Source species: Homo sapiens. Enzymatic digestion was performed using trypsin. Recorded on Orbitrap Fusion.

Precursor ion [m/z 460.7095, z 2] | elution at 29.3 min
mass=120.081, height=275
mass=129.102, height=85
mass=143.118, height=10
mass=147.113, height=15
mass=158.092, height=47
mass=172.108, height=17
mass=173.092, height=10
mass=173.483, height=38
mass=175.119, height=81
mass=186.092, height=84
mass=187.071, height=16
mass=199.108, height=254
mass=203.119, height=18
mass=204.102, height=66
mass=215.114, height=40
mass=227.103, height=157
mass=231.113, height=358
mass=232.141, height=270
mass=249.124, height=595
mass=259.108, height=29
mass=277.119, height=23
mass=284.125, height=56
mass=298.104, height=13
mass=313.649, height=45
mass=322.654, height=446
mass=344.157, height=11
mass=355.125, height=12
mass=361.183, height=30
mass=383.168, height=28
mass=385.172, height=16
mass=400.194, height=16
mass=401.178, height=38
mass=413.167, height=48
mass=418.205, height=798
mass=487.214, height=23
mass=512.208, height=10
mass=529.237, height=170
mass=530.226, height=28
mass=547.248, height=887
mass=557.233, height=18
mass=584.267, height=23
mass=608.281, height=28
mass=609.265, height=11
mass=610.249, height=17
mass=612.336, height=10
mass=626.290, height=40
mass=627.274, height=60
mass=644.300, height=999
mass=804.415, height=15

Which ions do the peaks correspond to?
175.119 (y1), 232.141 (y2), 361.183 (y3), 418.205 (y4), 547.248 (y5), 644.300 (y6), 322.654 (y6^2), 277.119 (b2), 158.092 (y1-NH3), 215.114 (y2-NH3), 344.157 (y3-NH3), 400.194 (y4-H2O), 401.178 (y4-NH3), 529.237 (y5-H2O), 530.226 (y5-NH3), 626.290 (y6-H2O), 627.274 (y6-NH3), 313.649 (y6-H2O^2), 259.108 (b2-H2O), 249.124 (a2), 187.071 (internal EG), 199.108 (internal PE-CO), 227.103 (internal PE), 284.125 (internal PEG), 413.167 (internal PEGE), 120.081 (F immonium)

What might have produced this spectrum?
EFPEGEGR (very high)

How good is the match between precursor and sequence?
The theoretical m/z is 460.7091, which gives an error of +1.0 ppm.

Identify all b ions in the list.
b2.